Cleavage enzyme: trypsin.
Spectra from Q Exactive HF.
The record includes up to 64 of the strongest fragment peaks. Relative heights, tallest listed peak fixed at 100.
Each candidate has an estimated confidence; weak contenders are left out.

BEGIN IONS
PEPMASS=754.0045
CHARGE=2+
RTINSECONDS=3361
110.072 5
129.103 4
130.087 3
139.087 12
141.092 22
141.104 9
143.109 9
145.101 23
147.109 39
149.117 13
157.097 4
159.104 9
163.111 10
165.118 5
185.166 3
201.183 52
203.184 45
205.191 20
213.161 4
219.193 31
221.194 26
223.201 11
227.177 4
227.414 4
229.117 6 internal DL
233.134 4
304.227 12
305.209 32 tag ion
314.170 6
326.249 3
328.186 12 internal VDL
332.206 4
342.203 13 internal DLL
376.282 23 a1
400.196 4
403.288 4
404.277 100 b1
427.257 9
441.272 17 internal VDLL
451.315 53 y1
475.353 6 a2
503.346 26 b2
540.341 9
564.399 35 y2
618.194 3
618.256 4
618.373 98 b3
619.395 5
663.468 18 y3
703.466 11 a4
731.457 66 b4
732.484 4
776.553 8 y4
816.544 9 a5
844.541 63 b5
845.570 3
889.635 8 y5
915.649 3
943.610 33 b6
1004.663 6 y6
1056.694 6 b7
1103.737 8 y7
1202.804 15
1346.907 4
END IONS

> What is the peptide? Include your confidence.
* [+304.2054]-VVDLLVIK[+304.2054] 99%

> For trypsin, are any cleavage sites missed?
Zero missed sites.

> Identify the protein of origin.
NADH dehydrogenase [ubiquinone] 1 alpha subcomplex subunit 6 (A0A8C2PEX5), residues 103 to 110; the same sequence is also encoded elsewhere (other genes: 1).